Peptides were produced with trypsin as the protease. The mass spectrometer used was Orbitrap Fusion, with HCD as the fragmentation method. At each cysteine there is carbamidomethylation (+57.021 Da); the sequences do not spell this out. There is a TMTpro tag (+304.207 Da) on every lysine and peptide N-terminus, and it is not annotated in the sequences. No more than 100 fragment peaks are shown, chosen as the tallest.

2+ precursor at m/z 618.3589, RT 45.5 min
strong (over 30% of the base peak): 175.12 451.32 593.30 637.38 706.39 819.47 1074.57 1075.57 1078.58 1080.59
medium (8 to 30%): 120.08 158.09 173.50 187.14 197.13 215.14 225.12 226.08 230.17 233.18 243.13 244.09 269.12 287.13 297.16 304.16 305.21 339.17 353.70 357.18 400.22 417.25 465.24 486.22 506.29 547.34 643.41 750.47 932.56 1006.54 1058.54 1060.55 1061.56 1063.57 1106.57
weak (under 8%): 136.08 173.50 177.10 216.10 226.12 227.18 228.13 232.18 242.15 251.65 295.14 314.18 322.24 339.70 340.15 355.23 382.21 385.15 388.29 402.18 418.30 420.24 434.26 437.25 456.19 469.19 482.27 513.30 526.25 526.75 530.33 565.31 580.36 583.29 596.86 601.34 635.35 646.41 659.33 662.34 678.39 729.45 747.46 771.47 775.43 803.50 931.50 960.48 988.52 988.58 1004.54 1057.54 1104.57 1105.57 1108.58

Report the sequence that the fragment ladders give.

With a charge of 2+, the precursor at m/z 618.3589 amounts to 1234.703 Da as a neutral molecule.

y series | from C-terminus | start H2O + H+ (19.018):
y1 175.12: +156.10 = R
y2 304.16: +129.04 = E
y3 417.25: +113.09 = L/I
y4 530.33: +113.08 = L/I
y5 643.41: +113.08 = L/I
y6 771.47: +128.06 = Q
Last y -> MH+ (whole peptide): 464.24 = C(+57.02) with the terminal +304.21

The b ladder begins at 1.007 (a proton) and is read from the N-terminus:
b1 465.24: +464.23 = C(+57.02) with the terminal +304.21
b2 593.30: +128.06 = Q
b3 706.39: +113.09 = L/I
b4 819.47: +113.08 = L/I
b5 932.56: +113.09 = L/I
From the final b ion to the full peptide (MH+, water subtracted): 285.14 = a mass that would fit E + R, or V + W

CQLLLER is the matched peptide, and its calculated mass is 1234.703 Da. The ladders do not distinguish L from I.

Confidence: 0.99
Annotated peaks:
- y1-NH3, 158.09
- y1, 175.12
- y2-NH3, 287.13
- y2, 304.16
- cleaved tag, 305.21
- QLL internal, 355.23
- y3-NH3, 400.22
- y3, 417.25
- a1, 437.25
- b1, 465.24
- y4-NH3, 513.30
- y4, 530.33
- a2, 565.31
- b2, 593.30
- y5, 643.41
- a3, 678.39
- b3, 706.39
- y6, 771.47
- b4, 819.47
- b5, 932.56